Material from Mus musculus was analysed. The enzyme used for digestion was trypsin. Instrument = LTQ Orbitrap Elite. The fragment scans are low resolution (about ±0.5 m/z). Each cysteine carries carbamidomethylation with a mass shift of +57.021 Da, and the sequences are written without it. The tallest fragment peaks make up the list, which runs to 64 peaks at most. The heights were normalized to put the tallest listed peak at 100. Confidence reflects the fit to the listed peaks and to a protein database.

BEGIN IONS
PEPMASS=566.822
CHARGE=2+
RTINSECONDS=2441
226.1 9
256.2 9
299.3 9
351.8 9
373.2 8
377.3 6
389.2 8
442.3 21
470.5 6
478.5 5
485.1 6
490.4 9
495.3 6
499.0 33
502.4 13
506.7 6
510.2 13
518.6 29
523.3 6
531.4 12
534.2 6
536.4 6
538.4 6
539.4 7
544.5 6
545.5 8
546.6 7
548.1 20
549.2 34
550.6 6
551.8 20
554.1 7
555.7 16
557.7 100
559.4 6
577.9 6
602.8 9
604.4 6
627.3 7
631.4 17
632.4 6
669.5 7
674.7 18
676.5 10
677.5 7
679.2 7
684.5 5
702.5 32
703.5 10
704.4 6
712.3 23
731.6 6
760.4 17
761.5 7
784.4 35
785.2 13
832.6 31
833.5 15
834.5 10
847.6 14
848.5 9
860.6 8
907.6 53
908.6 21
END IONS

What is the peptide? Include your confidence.
PKFEEILTR, probability 99%

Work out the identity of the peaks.
226.1 (b2), 373.2 (b3), 389.2 (y3), 502.4 (y4 or b4), 518.6 (y8^2), 557.7 (precursor-H2O^2), 631.4 (y5), 632.4 (y5 M+1), 760.4 (y6), 761.5 (y6 M+1), 907.6 (y7), 908.6 (y7 M+1)

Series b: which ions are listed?
b2 and b3.

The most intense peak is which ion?
It is precursor-H2O^2 at m/z 557.7: the whole peptide after loss of water.

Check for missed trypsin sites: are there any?
1, namely after K2.